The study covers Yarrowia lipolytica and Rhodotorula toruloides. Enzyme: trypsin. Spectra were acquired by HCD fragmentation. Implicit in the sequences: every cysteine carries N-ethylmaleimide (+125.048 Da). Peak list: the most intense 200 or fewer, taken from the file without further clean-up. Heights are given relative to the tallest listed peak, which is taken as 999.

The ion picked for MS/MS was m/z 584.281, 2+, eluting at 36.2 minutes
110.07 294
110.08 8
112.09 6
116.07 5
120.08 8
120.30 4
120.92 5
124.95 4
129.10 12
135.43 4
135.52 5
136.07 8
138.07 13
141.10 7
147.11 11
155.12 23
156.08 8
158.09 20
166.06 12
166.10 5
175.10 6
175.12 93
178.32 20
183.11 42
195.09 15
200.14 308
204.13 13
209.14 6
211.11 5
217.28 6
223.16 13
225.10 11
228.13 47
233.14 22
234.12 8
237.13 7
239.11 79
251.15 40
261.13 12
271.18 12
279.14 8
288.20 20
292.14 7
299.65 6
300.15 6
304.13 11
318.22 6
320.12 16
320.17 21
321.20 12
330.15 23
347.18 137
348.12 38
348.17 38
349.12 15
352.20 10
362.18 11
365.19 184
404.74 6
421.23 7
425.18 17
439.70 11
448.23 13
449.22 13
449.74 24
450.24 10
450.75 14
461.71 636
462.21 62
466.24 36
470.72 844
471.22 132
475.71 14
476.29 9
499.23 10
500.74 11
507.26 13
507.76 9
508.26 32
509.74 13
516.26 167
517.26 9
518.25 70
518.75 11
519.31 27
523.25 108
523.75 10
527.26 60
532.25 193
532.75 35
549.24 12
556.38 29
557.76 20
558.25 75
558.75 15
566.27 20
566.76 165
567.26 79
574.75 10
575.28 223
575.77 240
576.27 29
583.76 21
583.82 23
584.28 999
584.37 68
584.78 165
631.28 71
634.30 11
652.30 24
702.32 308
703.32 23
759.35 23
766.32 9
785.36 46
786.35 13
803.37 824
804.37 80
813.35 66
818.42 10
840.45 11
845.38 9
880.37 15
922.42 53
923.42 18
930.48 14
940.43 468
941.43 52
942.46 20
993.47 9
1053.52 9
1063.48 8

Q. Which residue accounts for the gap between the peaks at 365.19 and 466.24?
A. Measured gap 101.05 versus residue mass 101.05: a match to threonine (T).

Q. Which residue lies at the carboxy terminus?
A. R = arginine.

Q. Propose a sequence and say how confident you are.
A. NLHTADCLR, probability 99%

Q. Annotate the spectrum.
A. 110.07 is Imm-H | 112.09 is Imm-R-NH3 | 158.09 is y1-NH3 | 175.12 is y1 | 200.14 is a2 | 211.11 is b2-NH3 | 223.16 is int LH-CO | 228.13 is b2 | 239.11 is int HT | 251.15 is int LH | 271.18 is y2-NH3 | 288.20 is y2 | 347.18 is b3-H2O | 348.17 is b3-NH3 | 352.20 is int LHT | 365.19 is b3 | 425.18 is int HTAD | 448.23 is b4-H2O | 449.22 is b4-NH3 | 461.71 is y7-H2O 2+ | 462.21 is y7-H2O 2+ isotope | 466.24 is b4 | 470.72 is y7 2+ | 471.22 is y7 2+ isotope | 499.23 is y3-NH3 | 516.26 is y3 | 517.26 is y3 isotope | 518.25 is y8-H2O 2+ | 518.75 is y8-H2O 2+ isotope | 527.26 is y8 2+ | 575.28 is p-H2O 2+ | 575.77 is p-NH3 2+ | 576.27 is p-NH3 2+ isotope | 584.28 is p 2+ | 584.78 is p 2+ isotope | 631.28 is y4 | 634.30 is b6-H2O | 652.30 is b6 | 702.32 is y5 | 703.32 is y5 isotope | 785.36 is y6-H2O | 803.37 is y6 | 804.37 is y6 isotope | 922.42 is y7-H2O | 923.42 is y7-H2O isotope | 940.43 is y7 | 941.43 is y7 isotope | 1053.52 is y8

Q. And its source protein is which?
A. asparagine synthase (glutamine-hydrolyzing) (Rt10032_c08g3473, A0A511KHW6, Rhodotorula toruloides), residues 443 to 451; the same sequence is also encoded elsewhere (other genes: 3).

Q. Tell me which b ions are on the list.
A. b2, b3, b4 and b6.

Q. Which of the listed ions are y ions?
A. y1, y2, y3, y4, y5, y6, y7 and y8.